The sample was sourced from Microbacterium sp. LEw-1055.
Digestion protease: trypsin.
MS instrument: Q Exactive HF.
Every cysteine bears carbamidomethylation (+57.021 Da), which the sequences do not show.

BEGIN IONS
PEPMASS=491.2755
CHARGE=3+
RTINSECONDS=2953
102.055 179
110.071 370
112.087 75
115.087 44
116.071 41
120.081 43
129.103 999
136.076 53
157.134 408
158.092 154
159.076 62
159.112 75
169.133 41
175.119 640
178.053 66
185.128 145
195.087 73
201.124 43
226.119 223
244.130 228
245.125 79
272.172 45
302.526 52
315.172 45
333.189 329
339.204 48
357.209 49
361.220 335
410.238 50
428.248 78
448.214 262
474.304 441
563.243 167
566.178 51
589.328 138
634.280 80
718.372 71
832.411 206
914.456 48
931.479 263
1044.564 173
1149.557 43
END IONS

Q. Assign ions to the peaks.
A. y1 +R (175.119), y3 +SV (361.220), y4 +L (474.304), y5 +D (589.328), y6 +E (718.372), y7 +N (832.411), y8 +V (931.479), y9 +I (1044.564), b2 +LA (185.128), b4 +DK (428.248), y1-NH3 (158.092), y8-NH3 (914.456), b4-H2O (410.238), a2 (157.134), LS internal (201.124), DK internal (244.130), DKI internal (357.209), immonium E (102.055), immonium R-NH3 (112.087)

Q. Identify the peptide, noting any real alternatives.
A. {"LADKIVNEDLSVR": "almost certain"}

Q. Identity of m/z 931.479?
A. The peak at m/z 931.479 is the ion y8, which here means the last 8 residues (VNEDLSVR), charge 1+.

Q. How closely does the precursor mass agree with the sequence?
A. Computed m/z 491.2753, giving +0.3 ppm error.

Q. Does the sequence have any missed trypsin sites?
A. No cut occurred after K4, so the count is 1.